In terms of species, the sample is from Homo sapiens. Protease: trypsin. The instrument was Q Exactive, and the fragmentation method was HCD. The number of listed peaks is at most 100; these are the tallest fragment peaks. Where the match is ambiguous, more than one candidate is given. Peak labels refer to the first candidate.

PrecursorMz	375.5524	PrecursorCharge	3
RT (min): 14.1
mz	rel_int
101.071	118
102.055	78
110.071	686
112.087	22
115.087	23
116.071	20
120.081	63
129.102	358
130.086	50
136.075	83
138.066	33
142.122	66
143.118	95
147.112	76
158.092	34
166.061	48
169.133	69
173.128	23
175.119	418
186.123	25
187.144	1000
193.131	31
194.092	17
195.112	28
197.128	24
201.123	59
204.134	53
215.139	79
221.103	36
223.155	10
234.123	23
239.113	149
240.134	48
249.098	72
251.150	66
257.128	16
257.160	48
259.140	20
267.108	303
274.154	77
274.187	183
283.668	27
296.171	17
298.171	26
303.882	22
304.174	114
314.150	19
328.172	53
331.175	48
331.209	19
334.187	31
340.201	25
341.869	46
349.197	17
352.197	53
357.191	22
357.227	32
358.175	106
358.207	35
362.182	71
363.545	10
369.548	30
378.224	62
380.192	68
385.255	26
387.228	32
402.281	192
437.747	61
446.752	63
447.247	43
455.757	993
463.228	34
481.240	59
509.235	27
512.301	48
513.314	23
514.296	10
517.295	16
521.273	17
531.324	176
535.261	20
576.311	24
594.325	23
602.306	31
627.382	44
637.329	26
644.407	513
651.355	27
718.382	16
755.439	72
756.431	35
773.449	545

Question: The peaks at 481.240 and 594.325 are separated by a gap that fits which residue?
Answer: Observed difference: 113.085. Matching residue: leucine or isoleucine (L/I). Residue mass: 113.084.

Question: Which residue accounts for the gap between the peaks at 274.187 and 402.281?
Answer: The spacing comes out at 128.094. That corresponds to lysine (K), residue mass 128.095.

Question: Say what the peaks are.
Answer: {"175.119": "y1", "274.187": "y2", "402.281": "y3", "531.324": "y4", "644.407": "y5", "773.449": "y6", "387.228": "y6²⁺", "455.757": "y7²⁺", "304.174": "y7³⁺", "512.301": "y8²⁺", "341.869": "y8³⁺", "215.139": "b2", "352.197": "b3", "481.240": "b4", "594.325": "b5", "158.092": "y1-NH3", "257.160": "y2-NH3", "385.255": "y3-NH3", "193.131": "y3-NH3²⁺", "513.314": "y4-H2O", "514.296": "y4-NH3", "627.382": "y5-NH3", "755.439": "y6-H2O", "378.224": "y6-H2O²⁺", "446.752": "y7-H2O²⁺", "447.247": "y7-NH3²⁺", "197.128": "b2-H2O", "334.187": "b3-H2O", "463.228": "b4-H2O", "576.311": "b5-H2O", "187.144": "a2", "369.548": "precursor-H2O³⁺", "223.155": "internal IH-CO", "239.113": "internal HE-CO", "249.098": "internal HE-H2O", "251.150": "internal IH", "267.108": "internal HE", "362.182": "internal IHE-H2O", "380.192": "internal IHE", "509.235": "internal HELE", "102.055": "immonium E", "110.071": "immonium H", "112.087": "immonium R-NH3"}

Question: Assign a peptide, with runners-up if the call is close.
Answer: TIHELEKVR (99%)